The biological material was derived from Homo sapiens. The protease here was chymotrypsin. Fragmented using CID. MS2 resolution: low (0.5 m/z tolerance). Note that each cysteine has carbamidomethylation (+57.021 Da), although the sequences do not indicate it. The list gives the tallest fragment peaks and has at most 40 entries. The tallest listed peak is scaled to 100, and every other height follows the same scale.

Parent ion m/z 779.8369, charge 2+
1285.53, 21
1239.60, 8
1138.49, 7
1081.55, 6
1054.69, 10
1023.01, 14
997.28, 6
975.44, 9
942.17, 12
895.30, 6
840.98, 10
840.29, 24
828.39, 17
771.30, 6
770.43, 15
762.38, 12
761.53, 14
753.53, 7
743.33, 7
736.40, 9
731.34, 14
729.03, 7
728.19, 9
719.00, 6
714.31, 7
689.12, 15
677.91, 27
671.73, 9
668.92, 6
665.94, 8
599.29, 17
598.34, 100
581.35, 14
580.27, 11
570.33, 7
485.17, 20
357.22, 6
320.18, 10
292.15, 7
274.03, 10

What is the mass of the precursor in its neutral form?
1557.659 Da. Working: subtract the proton mass 1.00728 from the m/z, then multiply by 2.

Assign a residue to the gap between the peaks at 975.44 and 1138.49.
A residue mass of 163.06, that of tyrosine (Y), matches the observed gap of 163.05.

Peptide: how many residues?
It contains 12 residues.

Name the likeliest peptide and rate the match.
CIPRSDVM[+15.9949]YTDW, very high

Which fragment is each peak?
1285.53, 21 [y10]
1239.60, 8 [b10]
1138.49, 7 [b9]
1081.55, 6 [?]
1054.69, 10 [?]
1023.01, 14 [?]
997.28, 6 [?]
975.44, 9 [b8]
942.17, 12 [?]
895.30, 6 [?]
840.98, 10 [?]
840.29, 24 [?]
828.39, 17 [b7]
771.30, 6 [?]
770.43, 15 [?]
762.38, 12 [?]
761.53, 14 [?]
753.53, 7 [?]
743.33, 7 [?]
736.40, 9 [?]
731.34, 14 [y5]
729.03, 7 [?]
728.19, 9 [?]
719.00, 6 [?]
714.31, 7 [y5-NH3]
689.12, 15 [?]
677.91, 27 [b11 2+]
671.73, 9 [?]
668.92, 6 [?]
665.94, 8 [?]
599.29, 17 [?]
598.34, 100 [?]
581.35, 14 [?]
580.27, 11 [?]
570.33, 7 [?]
485.17, 20 [?]
357.22, 6 [?]
320.18, 10 [y2]
292.15, 7 [?]
274.03, 10 [b2]

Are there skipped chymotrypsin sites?
1 missed, following Y9.

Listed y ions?
y2, y5 and y10.